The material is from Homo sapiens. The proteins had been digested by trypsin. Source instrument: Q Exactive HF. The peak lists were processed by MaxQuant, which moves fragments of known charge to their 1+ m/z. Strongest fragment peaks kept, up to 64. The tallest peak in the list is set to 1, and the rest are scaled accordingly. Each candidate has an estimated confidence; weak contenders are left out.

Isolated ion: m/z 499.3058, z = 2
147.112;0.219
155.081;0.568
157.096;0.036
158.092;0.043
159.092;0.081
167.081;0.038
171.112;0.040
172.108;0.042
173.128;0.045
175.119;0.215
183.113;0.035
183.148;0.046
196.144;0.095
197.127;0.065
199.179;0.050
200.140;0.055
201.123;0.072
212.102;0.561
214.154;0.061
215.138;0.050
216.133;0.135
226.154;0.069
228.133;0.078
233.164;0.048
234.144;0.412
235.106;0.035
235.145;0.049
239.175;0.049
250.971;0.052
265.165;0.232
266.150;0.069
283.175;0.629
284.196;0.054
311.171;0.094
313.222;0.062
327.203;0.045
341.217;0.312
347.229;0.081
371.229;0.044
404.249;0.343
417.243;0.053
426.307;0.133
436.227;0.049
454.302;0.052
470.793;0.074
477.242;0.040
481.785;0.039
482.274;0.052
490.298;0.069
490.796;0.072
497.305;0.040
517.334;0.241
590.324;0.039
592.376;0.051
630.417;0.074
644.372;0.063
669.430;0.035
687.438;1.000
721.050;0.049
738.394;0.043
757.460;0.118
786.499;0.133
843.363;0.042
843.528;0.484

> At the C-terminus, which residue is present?
That is lysine (K).

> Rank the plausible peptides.
GPGVGLLGISK (prob. 0.99)

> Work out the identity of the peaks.
147.112 y1
155.081 b2
157.096 int GV
171.112 int GL
173.128 int IS-CO
183.113 int IS-H2O
201.123 int IS
212.102 b3
216.133 y2-H2O
234.144 y2
235.145 y2 M+1
283.175 a4
284.196 int GLL
311.171 b4
327.203 int GVGL
341.217 int GLLG
347.229 y3
371.229 int LGIS
404.249 y4
470.793 y10^2+
490.298 precursor-H2O^2+
490.796 precursor-NH3^2+
517.334 y5
630.417 y6
669.430 y7-H2O
687.438 y7
786.499 y8
843.528 y9

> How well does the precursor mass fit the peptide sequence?
Calc. m/z 499.3057, error +0.3 ppm.